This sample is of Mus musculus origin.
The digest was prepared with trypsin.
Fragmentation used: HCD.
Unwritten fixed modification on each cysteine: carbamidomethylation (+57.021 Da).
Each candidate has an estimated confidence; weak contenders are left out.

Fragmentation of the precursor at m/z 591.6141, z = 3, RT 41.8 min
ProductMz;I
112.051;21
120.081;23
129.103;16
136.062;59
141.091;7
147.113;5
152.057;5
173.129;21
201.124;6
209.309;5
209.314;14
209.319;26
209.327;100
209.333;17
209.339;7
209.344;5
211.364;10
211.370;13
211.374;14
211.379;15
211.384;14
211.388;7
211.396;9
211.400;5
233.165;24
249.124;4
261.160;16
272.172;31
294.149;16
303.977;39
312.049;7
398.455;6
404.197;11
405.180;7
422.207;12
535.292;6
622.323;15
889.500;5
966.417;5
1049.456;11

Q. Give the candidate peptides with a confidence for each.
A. {"IFTVAQM[+15.9949]DDNSIQM[+15.9949]K": "secure, 99%"}

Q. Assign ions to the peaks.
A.
- y1 +K, 147.113
- y2 +M[+15.9949], 294.149
- y3 +Q, 422.207
- y4 +I, 535.292
- y5 +S, 622.323
- y8 +DDN, 966.417
- b2 +IF, 261.160
- y1-H2O, 129.103
- y3-H2O, 404.197
- y3-NH3, 405.180
- y9-CH4SO, 1049.456
- a2, 233.165
- imm F, 120.081

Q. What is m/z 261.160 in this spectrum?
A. The peak at m/z 261.160 is b2: the first 2 residues (IF), charge 1+.

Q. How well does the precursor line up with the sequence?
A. theoretical_mz=591.6113; error=+4.7 ppm.

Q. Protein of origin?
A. Solute carrier family 12 member 4 (Slc12a4, Q9JIS8), residues 878 to 892; it is shared, with other genes numbering 1.